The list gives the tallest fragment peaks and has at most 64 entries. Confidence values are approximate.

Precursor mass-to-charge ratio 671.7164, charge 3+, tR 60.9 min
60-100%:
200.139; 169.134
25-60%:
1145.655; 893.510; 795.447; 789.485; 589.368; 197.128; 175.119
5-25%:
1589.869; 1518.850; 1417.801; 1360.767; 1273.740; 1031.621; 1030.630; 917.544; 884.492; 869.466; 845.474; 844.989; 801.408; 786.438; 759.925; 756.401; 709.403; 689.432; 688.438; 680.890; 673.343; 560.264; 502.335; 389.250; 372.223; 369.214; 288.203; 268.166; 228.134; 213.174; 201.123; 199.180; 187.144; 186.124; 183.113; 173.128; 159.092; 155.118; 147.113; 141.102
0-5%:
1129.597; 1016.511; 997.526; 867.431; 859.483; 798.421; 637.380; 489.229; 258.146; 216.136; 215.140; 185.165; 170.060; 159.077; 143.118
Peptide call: NIPVATGSKDLQTVSITLR
ID confidence: 99%
Theoretical neutral mass: 2012.1266 Da; Precursor error: +0.4 ppm; Explained intensity: 84%; Cleavages seen: 17 of 18; Source protein: Prohibitin (DPMN_007351, A0A9D4RVY5); Position in protein: 21-39; Order not fixed by the main ion series: N1-I2
What each peak is: 175.119 -> y1; 288.203 -> y2; 389.250 -> y3; 502.335 -> y4; 589.368 -> y5; 688.438 -> y6; 789.485 -> y7; 917.544 -> y8; 1030.630 -> y9; 1145.655 -> y10; 1273.740 -> y11; 637.380 -> y11++; 1360.767 -> y12; 680.890 -> y12++; 1417.801 -> y13; 709.403 -> y13++; 1518.850 -> y14; 759.925 -> y14++; 1589.869 -> y15; 795.447 -> y15++; 844.989 -> y16++; 893.510 -> y17++; 228.134 -> b2; 756.401 -> b15++; 372.223 -> y3-NH3; 186.124 -> y3-H2O++; 786.438 -> y15-H2O++; 884.492 -> y17-H2O++; 200.139 -> a2; 159.077 -> internal TG; 169.134 -> internal PV-CO; 173.128 -> internal TV-CO; 183.113 -> internal TV-H2O; 187.144 -> internal IT-CO; 197.128 -> internal PV; 201.123 -> internal TV; 215.140 -> internal IT; 216.136 -> internal SK; 268.166 -> internal PVA; 369.214 -> internal PVAT

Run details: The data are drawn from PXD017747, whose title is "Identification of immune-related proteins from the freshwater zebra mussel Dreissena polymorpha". The specimen is from Dreissena polymorpha. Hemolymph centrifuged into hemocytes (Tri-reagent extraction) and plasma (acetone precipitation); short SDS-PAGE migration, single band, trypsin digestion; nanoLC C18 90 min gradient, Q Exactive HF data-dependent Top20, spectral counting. Protease used: trypsin. Instrument = Q Exactive HF.